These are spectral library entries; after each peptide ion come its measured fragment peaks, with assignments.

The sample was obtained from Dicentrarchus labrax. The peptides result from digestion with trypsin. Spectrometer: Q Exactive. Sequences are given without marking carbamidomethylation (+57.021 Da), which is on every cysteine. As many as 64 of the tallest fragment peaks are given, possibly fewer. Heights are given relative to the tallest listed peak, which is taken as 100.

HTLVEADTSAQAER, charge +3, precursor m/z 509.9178
110.0720/88 (imm. H)
116.0712/12
120.0813/10
129.1028/32
130.0867/12
131.0821/11
147.1132/18
153.0663/8
158.0932/8 (y1-NH3)
161.0928/8 (int TS-CO)
166.0616/10
171.0768/19 (int TS-H2O)
175.1196/53 (y1)
181.1090/18
186.1241/11
187.0723/15 (int AD)
187.1446/9 (int TL-CO)
189.0875/14 (int TS)
192.0772/19
199.0721/13
200.1036/9 (int AQ)
204.1350/50
209.1040/47
215.1395/9 (int TL)
239.1144/49 (b2)
270.1092/10
287.1359/8 (y2-NH3)
290.1619/11
304.1606/15 (y2)
308.1721/9
339.1910/27
352.1988/25 (b3)
353.1870/12
357.1905/8 (y3-H2O)
358.1731/10 (y3-NH3)
374.7094/18
375.1987/60 (y3)
388.7071/8
423.2727/9 (a4)
433.2593/13 (b4-H2O)
451.2686/58 (b4)
459.7191/16
485.2473/16 (y4-H2O)
486.2302/25 (y4-NH3)
503.2589/79 (y4)
524.2675/14
539.2581/9
546.2890/10
562.2993/18 (b5-H2O)
574.2959/100 (y5)
580.3107/67 (b5)
606.8362/15
633.3369/17 (b6-H2O)
645.3575/17
651.3479/31 (b6)
661.3280/95 (y6)
748.3632/9 (b7-H2O)
749.3684/9
762.3763/42 (y7)
766.3760/48 (b7)
849.4097/10 (b8-H2O)
859.3887/11 (y8-H2O)
877.4030/15 (y8)
918.4302/9
Estimated confidence: 99%

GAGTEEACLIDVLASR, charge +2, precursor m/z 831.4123
120.0809/9
129.0660/19 (b2)
129.1024/6
131.0817/12 (int GT-CO)
133.0432/5 (imm. C(cam))
136.0757/9
141.0657/16 (int GT-H2O)
147.1129/5
158.0922/6 (a3)
159.0765/17 (int GT)
175.1191/25 (y1)
185.0922/7
186.0875/10 (b3)
198.0585/6
212.1031/10 (int AGT-H2O)
213.0870/8 (int TE-H2O)
230.1136/4 (int AGT)
231.0975/9 (int TE)
240.0980/4
241.1299/9
242.1138/8
245.1243/4 (y2-NH3)
258.1088/4
259.0922/12 (int EE)
262.1509/20 (y2)
269.1247/16 (b4-H2O)
270.1085/20 (int GTE-H2O)
287.1350/10 (b4)
288.1195/5 (int GTE)
316.1613/5 (y3-NH3)
323.1351/5
333.1878/36 (y3)
341.1463/6
343.1069/4
353.1447/10
360.1393/6 (int TEE)
370.1727/6
380.1558/14
398.1671/27 (b5-H2O)
399.1507/6
416.1773/5 (b5)
446.2722/44 (y4)
469.2039/5
470.1888/9
509.1981/11
527.2094/15 (b6-H2O)
545.3410/71 (y5)
580.2358/8
598.2457/17 (b7-H2O)
616.2579/7 (b7)
660.3674/78 (y6)
758.2778/5 (b8-H2O)
773.4514/73 (y7)
871.3622/6 (b9-H2O)
886.5361/60 (y8)
955.5560/5
1029.5408/8 (y9-NH3)
1046.5664/100 (y9)
1117.6036/91 (y10)
1228.6345/6 (y11-H2O)
1229.6425/6 (y11-H2O iso1)
1246.6469/51 (y11)
1357.6807/6 (y12-H2O)
1375.6885/23 (y12)
Estimated confidence: 99%